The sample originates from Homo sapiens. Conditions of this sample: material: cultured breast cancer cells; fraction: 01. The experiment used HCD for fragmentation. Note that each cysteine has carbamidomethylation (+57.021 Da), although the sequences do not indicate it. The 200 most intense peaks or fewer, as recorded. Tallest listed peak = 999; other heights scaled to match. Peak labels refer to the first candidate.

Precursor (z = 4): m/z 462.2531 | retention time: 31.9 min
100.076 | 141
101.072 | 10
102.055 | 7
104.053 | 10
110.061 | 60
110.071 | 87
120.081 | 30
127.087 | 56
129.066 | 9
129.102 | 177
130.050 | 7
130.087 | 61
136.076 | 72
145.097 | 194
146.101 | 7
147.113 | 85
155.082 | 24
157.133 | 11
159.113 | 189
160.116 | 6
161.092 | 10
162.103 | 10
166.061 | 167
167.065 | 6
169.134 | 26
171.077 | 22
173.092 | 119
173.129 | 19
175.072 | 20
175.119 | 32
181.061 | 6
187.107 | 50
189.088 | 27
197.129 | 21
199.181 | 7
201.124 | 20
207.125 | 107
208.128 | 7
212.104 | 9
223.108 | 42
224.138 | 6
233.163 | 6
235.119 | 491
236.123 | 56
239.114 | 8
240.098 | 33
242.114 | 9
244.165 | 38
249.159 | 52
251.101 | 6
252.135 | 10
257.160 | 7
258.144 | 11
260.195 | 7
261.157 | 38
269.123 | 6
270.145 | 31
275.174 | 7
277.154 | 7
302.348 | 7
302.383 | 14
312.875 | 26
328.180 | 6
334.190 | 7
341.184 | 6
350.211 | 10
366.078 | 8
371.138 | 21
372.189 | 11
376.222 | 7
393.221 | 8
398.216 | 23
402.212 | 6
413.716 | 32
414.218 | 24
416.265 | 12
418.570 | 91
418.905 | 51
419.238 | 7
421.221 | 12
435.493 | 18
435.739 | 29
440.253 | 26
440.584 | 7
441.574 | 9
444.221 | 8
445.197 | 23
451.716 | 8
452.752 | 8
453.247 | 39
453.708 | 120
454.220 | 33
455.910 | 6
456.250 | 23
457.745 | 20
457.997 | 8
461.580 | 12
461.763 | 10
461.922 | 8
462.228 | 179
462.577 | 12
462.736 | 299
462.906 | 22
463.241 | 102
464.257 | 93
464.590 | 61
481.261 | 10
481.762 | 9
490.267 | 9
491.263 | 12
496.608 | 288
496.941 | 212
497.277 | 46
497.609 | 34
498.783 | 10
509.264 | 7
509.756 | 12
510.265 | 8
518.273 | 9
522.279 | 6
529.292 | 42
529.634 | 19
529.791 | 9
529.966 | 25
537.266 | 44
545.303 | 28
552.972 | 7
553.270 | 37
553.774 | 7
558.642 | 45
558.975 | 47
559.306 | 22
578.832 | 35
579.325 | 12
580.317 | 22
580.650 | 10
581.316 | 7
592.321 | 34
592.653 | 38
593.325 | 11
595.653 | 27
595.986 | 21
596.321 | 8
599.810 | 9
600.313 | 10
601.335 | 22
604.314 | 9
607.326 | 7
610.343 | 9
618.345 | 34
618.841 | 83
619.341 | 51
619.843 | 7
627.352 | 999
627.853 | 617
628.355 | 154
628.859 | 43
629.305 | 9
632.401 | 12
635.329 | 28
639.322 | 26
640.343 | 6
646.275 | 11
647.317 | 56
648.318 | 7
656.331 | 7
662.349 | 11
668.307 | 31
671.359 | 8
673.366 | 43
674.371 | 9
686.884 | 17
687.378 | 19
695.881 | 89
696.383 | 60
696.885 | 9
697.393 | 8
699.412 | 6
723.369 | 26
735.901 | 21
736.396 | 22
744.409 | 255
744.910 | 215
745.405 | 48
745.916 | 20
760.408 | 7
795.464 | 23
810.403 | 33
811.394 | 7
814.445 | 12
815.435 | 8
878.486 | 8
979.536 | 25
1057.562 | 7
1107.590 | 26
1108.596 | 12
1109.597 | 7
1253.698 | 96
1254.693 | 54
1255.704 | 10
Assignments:
- 101.07: Q immonium
- 110.07: H immonium
- 129.10: y1-H2O
- 130.09: y1-NH3
- 145.10: a2
- 146.10: a2 13C
- 147.11: y1
- 155.08: b2-H2O
- 159.11: internal SV-CO
- 160.12: internal SV-CO 13C
- 161.09: internal TS-CO
- 169.13: internal VP-CO
- 171.08: internal TS-H2O
- 173.09: b2
- 187.11: internal SV
- 189.09: internal TS
- 197.13: internal VP
- 207.13: internal PH-CO
- 208.13: internal PH-CO 13C
- 235.12: internal PH
- 236.12: internal PH 13C
- 242.11: b3-H2O
- 257.16: y2-H2O
- 258.14: y2-NH3
- 275.17: y2
- 334.19: internal VPH
- 341.18: b4-H2O
- 376.22: y3
- 418.57: y11^3+
- 418.91: y11^3+ 13C
- 419.24: y11^3+ 13C2
- 421.22: internal SVPH
- 456.25: b5
- 458.00: precursor-NH3^4+
- 464.26: y12^3+
- 464.59: y12^3+ 13C
- 490.27: y4
- 496.61: y13^3+
- 496.94: y13^3+ 13C
- 497.28: y13^3+ 13C2
- 497.61: y13^3+ 13C3
- 518.27: internal PHPVS
- 529.29: y9^2+
- 529.63: y14^3+
- 529.79: y9^2+ 13C
- 529.97: y14^3+ 13C
- 558.64: y15^3+
- 558.98: y15^3+ 13C
- 559.31: y15^3+ 13C2
- 578.83: y10^2+
- 592.32: y16^3+
- 592.65: y16^3+ 13C
- 618.35: y11-H2O^2+
- 618.84: y11-NH3^2+
- 619.34: y11-NH3^2+ 13C
- 619.84: y11-NH3^2+ 13C2
- 627.35: y11^2+
- 627.85: y11^2+ 13C
- 628.36: y11^2+ 13C2
- 628.86: y11^2+ 13C3
- 674.37: internal PHPVSR
- 686.88: y12-H2O^2+
- 687.38: y12-NH3^2+
- 695.88: y12^2+
- 696.38: y12^2+ 13C
- 696.89: y12^2+ 13C2
- 697.39: y12^2+ 13C3
- 735.90: b14^2+
- 744.41: y13^2+
- 744.91: y13^2+ 13C
- 745.41: y13^2+ 13C2
- 814.45: y7
- 1253.70: y11
- 1254.69: y11 13C
- 1255.70: y11 13C2
Matches:
#1 ATSVPHPVSRPLNNTQK [0.99]
Elemental formula: C79H132N26O25
Theoretical neutral mass: 1844.9857 Da
Mass error: -1.3 ppm
Explained intensity: 66%
From protein: Aurora kinase A (AURKA, O14965)
Protein positions: 81-97
Organism: Homo sapiens
Order taken from the database: S9-R10, P11-N13